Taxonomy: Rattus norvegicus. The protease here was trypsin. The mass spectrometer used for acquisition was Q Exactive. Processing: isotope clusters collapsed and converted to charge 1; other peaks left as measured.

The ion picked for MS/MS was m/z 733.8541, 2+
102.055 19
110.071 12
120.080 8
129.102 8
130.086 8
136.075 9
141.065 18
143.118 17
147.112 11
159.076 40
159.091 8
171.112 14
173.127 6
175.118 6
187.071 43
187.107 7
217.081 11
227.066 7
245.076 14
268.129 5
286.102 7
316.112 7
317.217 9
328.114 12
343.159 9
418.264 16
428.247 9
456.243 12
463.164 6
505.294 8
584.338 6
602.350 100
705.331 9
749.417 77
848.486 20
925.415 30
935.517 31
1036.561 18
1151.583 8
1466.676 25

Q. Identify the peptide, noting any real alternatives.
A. GEEDTSVFPSTGIK
Estimated probability: 99%

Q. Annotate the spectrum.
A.
147.11  y1
317.22  y3
418.26  y4
505.29  y5
602.35  y6
749.42  y7
848.49  y8
935.52  y9
1036.56  y10
1151.58  y11
187.07  b2
316.11  b3
129.10  y1-H2O
130.09  y1-NH3
584.34  y6-H2O
159.08  a2
143.12  internal GI-CO
171.11  internal GI
187.11  internal SV
217.08  internal DT
227.07  internal ED-H2O
245.08  internal ED
343.16  internal PSTG
456.24  internal PSTGI
102.06  immonium E
120.08  immonium F

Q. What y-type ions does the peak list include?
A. y1, y3, y4, y5, y6, y7, y8, y9, y10 and y11.

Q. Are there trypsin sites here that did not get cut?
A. Zero.

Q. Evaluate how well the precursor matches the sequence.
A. The mass error is 0.0 ppm, as the calculated m/z is 733.8541.